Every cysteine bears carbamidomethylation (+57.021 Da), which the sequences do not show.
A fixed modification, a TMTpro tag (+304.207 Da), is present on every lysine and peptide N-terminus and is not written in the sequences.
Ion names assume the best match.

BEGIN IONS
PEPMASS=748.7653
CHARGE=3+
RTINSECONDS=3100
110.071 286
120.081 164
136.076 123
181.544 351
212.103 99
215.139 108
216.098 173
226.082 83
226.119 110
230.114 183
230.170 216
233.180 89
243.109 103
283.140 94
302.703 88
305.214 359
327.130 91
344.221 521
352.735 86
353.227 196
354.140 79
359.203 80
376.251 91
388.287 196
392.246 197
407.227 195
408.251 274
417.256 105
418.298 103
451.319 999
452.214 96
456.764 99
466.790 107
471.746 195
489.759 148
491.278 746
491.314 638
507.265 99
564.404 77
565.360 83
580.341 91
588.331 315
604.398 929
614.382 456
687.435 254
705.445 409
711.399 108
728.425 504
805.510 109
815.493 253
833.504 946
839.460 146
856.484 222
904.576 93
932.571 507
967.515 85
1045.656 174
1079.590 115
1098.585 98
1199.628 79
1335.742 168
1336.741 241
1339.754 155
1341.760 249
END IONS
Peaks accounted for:
ion	m/z
y1	451.319
y2	614.382
y3	728.425
y4	856.484
y6	1098.585
y7	1199.628
b1	392.246
b2	491.314
b3	604.398
b4	705.445
b5	833.504
b6	932.571
b7	1045.656
y3-NH3	711.399
y4-NH3	839.460
y5-NH3	967.515
b4-H2O	687.435
b5-H2O	815.493
a5	805.510
a6	904.576
int(TQ-H2O)	212.103
int(LT)	215.139
int(TN)	216.098
int(TQ)	230.114
int(NQ)	243.109
Y immonium	136.076
tag ion	305.214
Proposed peptide: SVLTQVLTNQQNYK
Confidence: 99%
Modified residues: only the fixed ones; Theoretical neutral mass: 2243.2771 Da; Mass error: -1.3 ppm; Matched intensity: 56%; Cleavages seen: 12 of 13; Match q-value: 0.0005; Species: Mus musculus; Measured neutral mass: 2243.274 Da; Residues whose order the peaks leave open: N9-Q10

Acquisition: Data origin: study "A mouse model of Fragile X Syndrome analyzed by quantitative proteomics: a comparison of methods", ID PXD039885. The sample was prepared from Mus musculus. Sample details: material: cerebellum; tmt mix: wild type and Fmr1 knockout. The enzyme used for digestion was trypsin. MS instrument: Orbitrap Eclipse | fragmentation: HCD.